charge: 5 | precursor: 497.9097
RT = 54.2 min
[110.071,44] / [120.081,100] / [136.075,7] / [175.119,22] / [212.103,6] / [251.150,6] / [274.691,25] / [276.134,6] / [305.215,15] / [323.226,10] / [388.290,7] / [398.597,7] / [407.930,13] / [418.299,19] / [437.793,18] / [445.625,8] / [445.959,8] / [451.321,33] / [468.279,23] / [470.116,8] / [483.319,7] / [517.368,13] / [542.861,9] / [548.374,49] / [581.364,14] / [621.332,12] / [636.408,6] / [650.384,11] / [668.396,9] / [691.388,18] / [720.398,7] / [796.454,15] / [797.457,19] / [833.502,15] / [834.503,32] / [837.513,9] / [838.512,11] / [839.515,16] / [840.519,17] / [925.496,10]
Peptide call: [TMTpro]-K[TMTpro]HPLHLLIPHGAFQIR
Est. probability: 0.98
Chemical formula: C105[13C]14H191N29[15N]4O24 | Monoisotopic mass: 2484.5091 Da | Bonds covered: 8 of 15 | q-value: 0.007 | Protein: RNA ligase 1 (RLIG1, Q8N999) | Residues: 212-227 | Neutral mass: 2484.512 Da | Residues whose order the peaks leave open: K1-H2, P3-L4, P9-H10, G11-I15
Interpreted peaks:
ion	m/z
y1 +R	175.12
y6	691.39
y8 +PH	925.50
b2²⁺ +[TMTpro]-K[TMTpro]H	437.79
b4²⁺ +PL	542.86
b5³⁺ +H	407.93
b6³⁺ +L	445.63
b7³⁺ +L	483.32
internal GAF	276.13
immonium H	110.07
immonium F	120.08
intact tag	305.22
b6³⁺+i	445.96

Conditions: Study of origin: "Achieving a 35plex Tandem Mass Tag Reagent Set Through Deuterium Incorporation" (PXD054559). The material is from Homo sapiens. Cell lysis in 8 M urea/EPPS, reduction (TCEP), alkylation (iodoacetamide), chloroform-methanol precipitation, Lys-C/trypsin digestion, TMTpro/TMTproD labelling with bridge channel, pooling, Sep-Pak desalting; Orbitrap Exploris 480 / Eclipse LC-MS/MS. Conditions of this sample: material: cells. The protease here was trypsin. Ion dissociation was performed by HCD.